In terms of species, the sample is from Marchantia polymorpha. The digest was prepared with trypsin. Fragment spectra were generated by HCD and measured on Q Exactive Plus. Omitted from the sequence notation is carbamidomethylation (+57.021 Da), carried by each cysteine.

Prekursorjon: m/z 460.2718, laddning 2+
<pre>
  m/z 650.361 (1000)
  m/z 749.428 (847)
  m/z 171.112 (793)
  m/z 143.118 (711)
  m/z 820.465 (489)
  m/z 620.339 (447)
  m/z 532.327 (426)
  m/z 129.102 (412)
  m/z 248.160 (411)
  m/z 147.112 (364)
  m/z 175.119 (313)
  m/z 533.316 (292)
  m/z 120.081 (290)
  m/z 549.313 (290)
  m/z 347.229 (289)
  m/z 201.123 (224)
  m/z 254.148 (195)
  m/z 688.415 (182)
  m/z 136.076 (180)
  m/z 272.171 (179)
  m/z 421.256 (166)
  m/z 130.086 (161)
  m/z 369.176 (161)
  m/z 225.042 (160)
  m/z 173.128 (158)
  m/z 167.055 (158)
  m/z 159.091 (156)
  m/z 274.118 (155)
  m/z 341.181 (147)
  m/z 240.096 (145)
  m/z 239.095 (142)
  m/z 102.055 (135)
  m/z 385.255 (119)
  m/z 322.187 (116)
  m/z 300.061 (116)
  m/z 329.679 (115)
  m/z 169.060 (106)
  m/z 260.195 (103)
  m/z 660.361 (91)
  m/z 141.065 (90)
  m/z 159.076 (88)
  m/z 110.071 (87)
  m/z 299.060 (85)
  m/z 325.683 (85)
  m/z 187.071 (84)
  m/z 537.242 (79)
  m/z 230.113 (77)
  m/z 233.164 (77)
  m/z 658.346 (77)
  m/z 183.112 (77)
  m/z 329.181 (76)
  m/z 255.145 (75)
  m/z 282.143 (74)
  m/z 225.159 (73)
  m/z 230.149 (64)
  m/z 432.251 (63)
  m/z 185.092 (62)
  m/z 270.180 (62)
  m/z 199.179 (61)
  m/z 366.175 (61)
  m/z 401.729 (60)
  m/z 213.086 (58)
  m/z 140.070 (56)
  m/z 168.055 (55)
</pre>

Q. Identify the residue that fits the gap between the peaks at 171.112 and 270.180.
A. A difference of 99.068 is observed; it matches valine (V), residue mass 99.068.

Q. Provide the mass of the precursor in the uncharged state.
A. Taking the proton mass 1.00728 off the m/z and then multiplying by 2 gives 918.529 Da.

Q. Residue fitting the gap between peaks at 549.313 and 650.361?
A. The gap comes to 101.048. The residue that fits is threonine (T), residue mass 101.048.

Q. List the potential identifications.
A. VAVTQVFR, 99%

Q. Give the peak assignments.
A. 120.081 imm(F), 143.118 a2, 171.112 b2, 173.128 int VT-CO, 175.119 y1, 183.112 int VT-H2O, 201.123 int VT, 230.113 int TQ, 270.180 b3, 322.187 y2, 325.683 y5 2+, 329.181 int VTQ, 401.729 y7-H2O 2+, 421.256 y3, 549.313 y4, 650.361 y5, 749.428 y6, 820.465 y7

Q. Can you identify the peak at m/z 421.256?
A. Ion y3 is the peak at m/z 421.256: the last 3 residues (VFR), charge 1+.

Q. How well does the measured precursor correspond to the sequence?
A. The error is +0.4 ppm, given a calculated m/z of 460.2716.

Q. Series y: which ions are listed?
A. y1, y2, y3, y4, y5, y6 and y7.